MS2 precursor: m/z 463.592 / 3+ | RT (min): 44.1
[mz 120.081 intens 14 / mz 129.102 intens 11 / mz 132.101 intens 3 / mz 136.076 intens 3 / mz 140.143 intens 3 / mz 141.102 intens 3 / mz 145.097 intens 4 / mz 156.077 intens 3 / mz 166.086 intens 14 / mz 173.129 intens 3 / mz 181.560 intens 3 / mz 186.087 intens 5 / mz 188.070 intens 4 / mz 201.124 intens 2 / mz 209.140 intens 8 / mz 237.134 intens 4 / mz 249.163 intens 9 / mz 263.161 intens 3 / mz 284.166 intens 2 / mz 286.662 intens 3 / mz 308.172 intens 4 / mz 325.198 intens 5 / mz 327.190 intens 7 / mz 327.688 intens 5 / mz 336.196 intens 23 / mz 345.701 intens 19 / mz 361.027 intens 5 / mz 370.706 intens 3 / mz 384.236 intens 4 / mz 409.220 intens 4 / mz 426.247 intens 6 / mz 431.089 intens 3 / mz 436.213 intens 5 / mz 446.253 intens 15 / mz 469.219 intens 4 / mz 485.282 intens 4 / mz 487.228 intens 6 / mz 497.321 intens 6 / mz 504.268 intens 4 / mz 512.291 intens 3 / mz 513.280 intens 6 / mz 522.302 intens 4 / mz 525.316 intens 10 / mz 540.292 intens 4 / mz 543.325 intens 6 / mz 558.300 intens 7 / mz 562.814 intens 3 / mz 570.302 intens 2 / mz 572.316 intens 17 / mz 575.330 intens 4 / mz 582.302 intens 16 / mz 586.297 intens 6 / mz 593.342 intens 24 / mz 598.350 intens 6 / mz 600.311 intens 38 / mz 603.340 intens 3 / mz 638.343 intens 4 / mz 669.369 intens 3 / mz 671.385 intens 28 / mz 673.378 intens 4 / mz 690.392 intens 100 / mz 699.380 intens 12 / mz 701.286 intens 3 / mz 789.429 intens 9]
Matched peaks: y1 166.09 | y4 522.30 | y5 593.34 | y6 690.39 | y6^2+ 345.70 | y11^2+ 638.34 | b3 384.24 | b4 513.28 | b5 600.31 | b6 699.38 | b9^2+ 512.29 | b10^2+ 562.81 | y5-H2O 575.33 | y6-NH3 673.38 | y10-H2O^2+ 572.32 | b5-H2O 582.30 | b11-H2O^2+ 603.34 | a4 485.28 | a6 671.39 | internal TV-CO 173.13 | internal TV 201.12 | internal PAR 325.20 | internal PART 426.25 | internal NRES 487.23 | internal PARTV 525.32 | F immonium 120.08
Plausible peptides: {"LNRESVPARTVF": "99%"}
Calculated monoisotopic mass: 1387.7572 Da | Explained intensity: 63% | Backbone bonds with an ion: 10 of 11 | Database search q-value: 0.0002 | Measured neutral mass: 1387.754 Da | Stretches of unproven order: N2-R3

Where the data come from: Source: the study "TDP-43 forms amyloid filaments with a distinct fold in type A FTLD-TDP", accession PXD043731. The sample material stems from Homo sapiens. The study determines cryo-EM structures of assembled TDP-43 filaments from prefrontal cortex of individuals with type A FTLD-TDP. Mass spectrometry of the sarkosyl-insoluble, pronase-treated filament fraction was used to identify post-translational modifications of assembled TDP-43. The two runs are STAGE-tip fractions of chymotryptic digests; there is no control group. The enzyme used for digestion was chymotrypsin. Instrument and fragmentation method: Orbitrap Eclipse, HCD.